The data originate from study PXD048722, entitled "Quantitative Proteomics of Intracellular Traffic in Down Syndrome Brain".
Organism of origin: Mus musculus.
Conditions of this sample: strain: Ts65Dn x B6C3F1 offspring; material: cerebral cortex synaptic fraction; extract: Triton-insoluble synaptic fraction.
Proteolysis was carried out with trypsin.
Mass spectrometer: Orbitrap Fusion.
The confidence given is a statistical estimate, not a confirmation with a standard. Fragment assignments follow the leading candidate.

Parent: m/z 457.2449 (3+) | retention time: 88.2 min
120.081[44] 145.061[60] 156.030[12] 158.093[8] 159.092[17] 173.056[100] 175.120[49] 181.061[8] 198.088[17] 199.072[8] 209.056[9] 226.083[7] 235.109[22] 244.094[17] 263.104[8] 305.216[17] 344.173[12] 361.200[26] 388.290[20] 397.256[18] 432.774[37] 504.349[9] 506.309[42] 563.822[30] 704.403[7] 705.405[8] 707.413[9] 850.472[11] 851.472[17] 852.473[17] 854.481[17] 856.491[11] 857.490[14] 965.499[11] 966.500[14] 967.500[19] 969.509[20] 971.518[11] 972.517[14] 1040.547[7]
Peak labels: 175.120: y1 +R, 361.200: y2 +W, 397.256: y3++ +K(tmtpro), 432.774: y4++ +A, 506.309: y5++ +F, 563.822: y6++ +D, 173.056: b2 +DG, 244.094: b3 +A, 158.093: y1-NH3, 344.173: y2-NH3, 226.083: b3-H2O, 145.061: a2, 235.109: DF-CO internal, 263.104: DF internal, 504.349: AK(tmtpro) internal, 120.081: Imm-F, 159.092: Imm-W, 305.216: tag ion
Ranking:
#1 DGADFAK(tmtpro)WR (confidence 99%)
Modified residues: a TMTpro tag on K7
Theoretical neutral mass: 1368.7111 Da
Mass error: +1.3 ppm
Intensity explained: 65%
Bonds covered: 7 of 8
Residues whose order the peaks leave open: D1-G2